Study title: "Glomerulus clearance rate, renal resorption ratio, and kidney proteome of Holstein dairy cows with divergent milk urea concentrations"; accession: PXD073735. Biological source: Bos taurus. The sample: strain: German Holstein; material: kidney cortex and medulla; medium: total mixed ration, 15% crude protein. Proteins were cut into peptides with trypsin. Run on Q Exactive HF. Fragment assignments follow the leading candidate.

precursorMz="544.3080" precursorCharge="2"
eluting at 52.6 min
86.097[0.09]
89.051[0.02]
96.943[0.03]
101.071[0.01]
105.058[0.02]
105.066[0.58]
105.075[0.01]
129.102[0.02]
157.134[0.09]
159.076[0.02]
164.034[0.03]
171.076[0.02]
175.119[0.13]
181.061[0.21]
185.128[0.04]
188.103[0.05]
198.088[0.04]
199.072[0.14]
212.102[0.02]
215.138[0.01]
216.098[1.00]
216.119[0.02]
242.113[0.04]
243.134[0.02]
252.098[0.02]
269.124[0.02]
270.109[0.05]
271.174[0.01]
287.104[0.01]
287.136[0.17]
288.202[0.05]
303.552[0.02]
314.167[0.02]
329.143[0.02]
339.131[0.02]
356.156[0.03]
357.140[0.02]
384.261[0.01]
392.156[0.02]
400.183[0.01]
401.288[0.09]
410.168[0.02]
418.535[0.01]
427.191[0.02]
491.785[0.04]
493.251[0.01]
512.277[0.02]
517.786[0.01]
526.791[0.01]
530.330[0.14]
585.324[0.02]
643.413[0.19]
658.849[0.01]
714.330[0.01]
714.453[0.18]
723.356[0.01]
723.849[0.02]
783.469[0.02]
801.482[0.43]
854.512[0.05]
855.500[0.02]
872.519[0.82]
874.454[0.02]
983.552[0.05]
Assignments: Imm-L/I at 86.097; Imm-Q at 101.071; int. AL-CO at 157.134; int. AS at 159.076; y1 at 175.119; int. AL at 185.128; a2 at 188.103; b2-H2O at 198.088; b2-NH3 at 199.072; int. LE-CO at 215.138; b2 at 216.098; int. LE at 243.134; b3-H2O at 269.124; b3-NH3 at 270.109; y2-NH3 at 271.174; b3 at 287.136; y2 at 288.202; b4-H2O at 356.156; b4-NH3 at 357.140; y3-NH3 at 384.261; y3 at 401.288; b5-H2O at 427.191; y9-H2O²⁺ at 491.785; y4 at 530.330; y5 at 643.413; y6 at 714.453; y7-H2O at 783.469; y7 at 801.482; y8-H2O at 854.512; y8-NH3 at 855.500; y8 at 872.519; y9-NH3 at 983.552
Rank 1: SQASALELIR
Conf.: 99%
Modifications: none | Precursor mass error: -1.7 ppm | Cleavages seen: 8 of 9 | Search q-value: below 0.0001 | Protein: Solute carrier family 22 member 6 (SLC22A6, Q864Z3) | Protein's organism: Bos taurus | Precursor neutral mass: 1086.601 Da | Residues the ladder does not order: S1-Q2